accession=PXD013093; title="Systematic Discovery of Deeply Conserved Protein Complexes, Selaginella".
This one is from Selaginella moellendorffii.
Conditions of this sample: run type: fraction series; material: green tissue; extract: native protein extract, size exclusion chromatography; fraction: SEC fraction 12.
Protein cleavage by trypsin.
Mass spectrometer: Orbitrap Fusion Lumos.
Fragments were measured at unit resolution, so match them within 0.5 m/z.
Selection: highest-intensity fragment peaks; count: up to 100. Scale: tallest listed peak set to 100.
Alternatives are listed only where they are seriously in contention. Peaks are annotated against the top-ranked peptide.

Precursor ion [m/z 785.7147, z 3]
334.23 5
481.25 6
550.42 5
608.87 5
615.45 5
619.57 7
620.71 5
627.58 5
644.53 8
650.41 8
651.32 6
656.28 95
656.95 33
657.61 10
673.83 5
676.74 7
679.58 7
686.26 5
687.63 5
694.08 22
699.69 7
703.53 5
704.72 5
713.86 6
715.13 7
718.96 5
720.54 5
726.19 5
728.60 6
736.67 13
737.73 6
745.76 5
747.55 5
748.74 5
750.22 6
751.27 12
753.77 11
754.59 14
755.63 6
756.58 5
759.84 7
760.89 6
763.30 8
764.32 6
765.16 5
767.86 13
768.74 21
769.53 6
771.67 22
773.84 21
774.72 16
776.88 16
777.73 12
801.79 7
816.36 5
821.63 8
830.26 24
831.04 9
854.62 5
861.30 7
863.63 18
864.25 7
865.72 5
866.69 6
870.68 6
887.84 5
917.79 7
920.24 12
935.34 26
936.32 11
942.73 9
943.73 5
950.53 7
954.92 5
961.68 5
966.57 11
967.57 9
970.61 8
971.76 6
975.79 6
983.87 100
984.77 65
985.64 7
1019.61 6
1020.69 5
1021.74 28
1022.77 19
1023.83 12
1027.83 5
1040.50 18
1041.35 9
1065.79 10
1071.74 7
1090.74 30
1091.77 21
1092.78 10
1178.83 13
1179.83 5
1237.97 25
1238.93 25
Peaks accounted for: 550.42: y4, 966.57: y8, 935.34: y16++, 983.87: y17++, 656.28: y17+++, 1040.50: y18++, 754.59: b7, 1090.74: b19++, 830.26: y14++ or b15-H2O++, 755.63: b7 13C
Best hit: EFLPPLGYSHFTTEGEVEFR (0.99)
Chemical formula: C110H155N25O33
Monoisotopic mass: 2354.1219 Da
Matched intensity: 27%
Backbone bonds with an ion: 7 of 19
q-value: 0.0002